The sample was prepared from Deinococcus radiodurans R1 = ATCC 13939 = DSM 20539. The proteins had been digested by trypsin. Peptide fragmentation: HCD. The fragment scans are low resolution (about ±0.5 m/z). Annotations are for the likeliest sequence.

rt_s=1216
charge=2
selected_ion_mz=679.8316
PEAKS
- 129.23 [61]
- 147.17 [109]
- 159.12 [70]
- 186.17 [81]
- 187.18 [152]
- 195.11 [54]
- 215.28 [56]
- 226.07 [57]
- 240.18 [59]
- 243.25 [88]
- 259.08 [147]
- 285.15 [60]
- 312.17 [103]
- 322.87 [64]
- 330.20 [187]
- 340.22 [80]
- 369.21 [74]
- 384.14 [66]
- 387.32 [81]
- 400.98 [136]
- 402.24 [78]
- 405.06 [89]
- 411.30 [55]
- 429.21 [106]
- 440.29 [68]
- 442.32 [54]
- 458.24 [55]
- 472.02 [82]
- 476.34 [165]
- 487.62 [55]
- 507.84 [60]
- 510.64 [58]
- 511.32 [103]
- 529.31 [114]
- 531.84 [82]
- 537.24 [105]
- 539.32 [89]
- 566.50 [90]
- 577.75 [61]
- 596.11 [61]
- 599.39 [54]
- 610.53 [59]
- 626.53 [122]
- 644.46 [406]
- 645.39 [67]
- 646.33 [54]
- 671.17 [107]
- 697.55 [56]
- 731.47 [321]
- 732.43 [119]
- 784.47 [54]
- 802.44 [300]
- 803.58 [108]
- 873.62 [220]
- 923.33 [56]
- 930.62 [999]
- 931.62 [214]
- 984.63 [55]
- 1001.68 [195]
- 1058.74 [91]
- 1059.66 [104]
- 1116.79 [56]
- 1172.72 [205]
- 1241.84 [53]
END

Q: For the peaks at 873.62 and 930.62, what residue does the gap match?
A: The peaks are 57.00 apart, matching glycine (G) with residue mass 57.02.

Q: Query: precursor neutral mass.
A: 1357.649 Da, i.e. (m/z − 1.00728) × 2.

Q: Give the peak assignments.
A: {"129.23": "y1-H2O", "147.17": "y1", "159.12": "a2", "187.18": "b2", "226.07": "b3-H2O", "330.20": "a5", "340.22": "b5-H2O", "387.32": "y3-H2O", "411.30": "b6-H2O", "429.21": "b6", "476.34": "y4", "529.31": "y5-H2O or a8", "539.32": "b8-H2O", "610.53": "b9-H2O", "626.53": "y6-H2O", "644.46": "y6", "645.39": "y6 M+1", "671.17": "precursor-H2O 2+", "697.55": "b10-H2O", "731.47": "y7", "732.43": "y7 M+1", "802.44": "y8", "803.58": "y8 M+1", "873.62": "y9", "930.62": "y10", "931.62": "y10 M+1", "984.63": "y11-NH3", "1001.68": "y11", "1058.74": "y12", "1172.72": "y14", "1241.84": "y15-H2O"}

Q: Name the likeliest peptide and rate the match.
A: VSGGGAGAASPAAEEK, probability 99%

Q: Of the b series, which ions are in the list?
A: b2 and b6.

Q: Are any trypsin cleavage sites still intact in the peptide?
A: None present.